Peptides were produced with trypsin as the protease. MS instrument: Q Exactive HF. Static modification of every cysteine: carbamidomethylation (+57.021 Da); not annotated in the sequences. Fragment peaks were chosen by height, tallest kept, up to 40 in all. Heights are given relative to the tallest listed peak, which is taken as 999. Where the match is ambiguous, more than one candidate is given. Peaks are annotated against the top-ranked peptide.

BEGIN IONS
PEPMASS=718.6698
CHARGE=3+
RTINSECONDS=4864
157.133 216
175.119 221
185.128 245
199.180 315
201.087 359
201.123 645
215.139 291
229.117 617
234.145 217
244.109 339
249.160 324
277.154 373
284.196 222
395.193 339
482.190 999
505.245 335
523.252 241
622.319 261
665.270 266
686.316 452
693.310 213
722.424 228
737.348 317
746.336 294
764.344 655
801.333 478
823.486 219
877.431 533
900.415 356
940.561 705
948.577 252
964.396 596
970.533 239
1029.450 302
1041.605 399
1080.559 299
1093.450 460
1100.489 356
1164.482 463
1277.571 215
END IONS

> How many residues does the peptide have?
Residue count: 18.

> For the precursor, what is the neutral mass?
2152.988 Da, found by subtracting 1.00728 from the m/z and multiplying the difference by 3.

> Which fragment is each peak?
y3 (395.193); y4 (523.252); y5 (686.316); y6 (801.333); y7 (964.396); y8 (1093.450); y9 (1164.482); y10 (1277.571); b2 (229.117); b6 (693.310); b7 (764.344); b8 (877.431); y4-18 (505.245); y5-64 (622.319); y6-64 (737.348); y8-64 (1029.450); y9-64 (1100.489); b7-18 (746.336); a2 (201.123); int(AI-28) (157.133); int(AI) (185.128); int(AE) (201.087)

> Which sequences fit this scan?
VEYTAEAILAEYDYQTM(ox)K - near certain, 99%

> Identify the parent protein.
inositol-3-phosphate synthase (100120488, A0A7M7G4S9), residues 13 to 30.

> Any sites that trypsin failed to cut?
No.

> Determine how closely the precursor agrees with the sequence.
m/z (calc) = 718.6698; error = +0.1 ppm.